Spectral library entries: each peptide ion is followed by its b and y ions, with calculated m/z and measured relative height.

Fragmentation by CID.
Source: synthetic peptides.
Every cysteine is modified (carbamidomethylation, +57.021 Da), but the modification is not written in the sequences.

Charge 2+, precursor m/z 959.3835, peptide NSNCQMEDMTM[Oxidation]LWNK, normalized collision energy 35
- 1803.72=1 (y14+)
- 1771.65=11 (b14+)
- 1716.68=1 (y13+)
- 1657.61=45 (b13+)
- 1602.64=38 (y12+)
- 1471.53=35 (b12+)
- 1442.61=28 (y11+)
- 1358.45=26 (b11+)
- 1314.55=76 (y10+)
- 1211.41=8 (b10+)
- 1183.51=99 (y9+)
- 1110.36=19 (b9+)
- 1054.47=100 (y8+)
- 979.32=25 (b8+)
- 939.44=59 (y7+)
- 902.36=18 (y14++)
- 864.30=33 (b7+)
- 858.85=69 (y13++)
- 808.40=90 (y6+)
- 801.82=37 (y12++)
- 735.25=16 (b6+)
- 721.81=3 (y11++)
- 707.35=57 (y5+)
- 604.21=14 (b5+)
- 592.26=4 (y9++)
- 560.32=96 (y4+)
- 476.16=11 (b4+)
- 470.22=2 (y7++)
- 447.24=71 (y3+)
- 316.13=5 (b3+)

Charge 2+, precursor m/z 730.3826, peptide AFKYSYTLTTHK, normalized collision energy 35
- 1313.65=9 (b11+)
- 1241.65=10 (y10+)
- 1176.59=4 (b10+)
- 1113.56=100 (y9+)
- 1075.55=6 (b9+)
- 974.50=14 (b8+)
- 950.49=89 (y8+)
- 863.46=24 (y7+)
- 861.41=5 (b7+)
- 760.37=13 (b6+)
- 700.40=52 (y6+)
- 694.86=21 (y11++)
- 657.33=13 (b11++)
- 621.33=45 (y10++)
- 599.35=16 (y5+)
- 597.30=20 (b5+)
- 557.28=5 (y9++)
- 538.28=3 (b9++)
- 510.27=41 (b4+)
- 486.27=17 (y4+)
- 475.75=2 (y8++)
- 432.23=14 (y7++)
- 431.21=11 (b7++)
- 385.22=7 (y3+)
- 350.70=1 (y6++)
- 347.21=9 (b3+)
- 284.17=5 (y2+)
- 219.11=1 (b2+)

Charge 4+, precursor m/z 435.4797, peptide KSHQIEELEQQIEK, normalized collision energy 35
- 1094.55=1 (b9+)
- 965.51=1 (b8+)
- 852.42=1 (b7+)
- 774.40=2 (y6+)
- 732.38=6 (b12++)
- 723.38=2 (b6+)
- 675.84=25 (b11++)
- 645.36=30 (y5+)
- 611.81=15 (b10++)
- 594.34=1 (b5+)
- 573.29=1 (y9++)
- 547.78=51 (b9++)
- 537.61=1 (y13+++)
- 531.60=38 (b13+++)
- 517.30=30 (y4+)
- 508.77=1 (y8++)
- 488.59=18 (b12+++)
- 483.26=100 (b8++)
- 481.25=1 (b4+)
- 450.89=24 (b11+++)
- 444.25=1 (y7++)
- 426.71=86 (b7++)
- 408.21=43 (b10+++)
- 389.24=30 (y3+)
- 387.70=4 (y6++)
- 365.52=34 (b9+++)
- 362.19=2 (b6++)
- 353.19=2 (b3+)
- 323.18=18 (y5++)
- 322.51=5 (b8+++)
- 297.67=1 (b5++)
- 284.81=1 (b7+++)
- 276.16=11 (y2+)
- 259.15=3 (y4++)
- 241.13=1 (b4++)
- 216.13=1 (b2+)
- 195.12=1 (y3++)
- 177.10=1 (b3++)
- 147.11=7 (y1+)

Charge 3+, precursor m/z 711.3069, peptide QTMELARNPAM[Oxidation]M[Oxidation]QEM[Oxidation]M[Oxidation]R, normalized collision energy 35
- 1406.62=1 (b12+)
- 1302.49=1 (y10+)
- 1259.59=1 (b11+)
- 1188.45=2 (y9+)
- 1112.55=1 (b10+)
- 1091.40=4 (y8+)
- 1041.51=1 (b9+)
- 1020.36=22 (y7+)
- 1002.43=4 (y16++)
- 951.90=62 (y15++)
- 944.46=5 (b8+)
- 905.88=1 (b15++)
- 886.38=27 (y14++)
- 873.33=13 (y6+)
- 832.37=2 (b14++)
- 830.42=3 (b7+)
- 821.86=51 (y13++)
- 767.84=4 (b13++)
- 765.32=100 (y12++)
- 729.80=50 (y11++)
- 726.29=10 (y5+)
- 674.32=6 (b6+)
- 651.75=28 (y10++)
- 630.30=2 (b11++)
- 603.28=4 (b5+)
- 598.23=12 (y4+)
- 594.73=41 (y9++)
- 556.78=2 (b10++)
- 546.20=1 (y8++)
- 510.68=17 (y7++)
- 490.20=3 (b4+)
- 469.19=11 (y3+)
- 437.17=5 (y6++)
- 363.65=1 (y5++)
- 361.15=1 (b3+)
- 322.15=3 (y2+)
- 299.62=1 (y4++)
- 235.10=1 (y3++)
- 230.11=4 (b2+)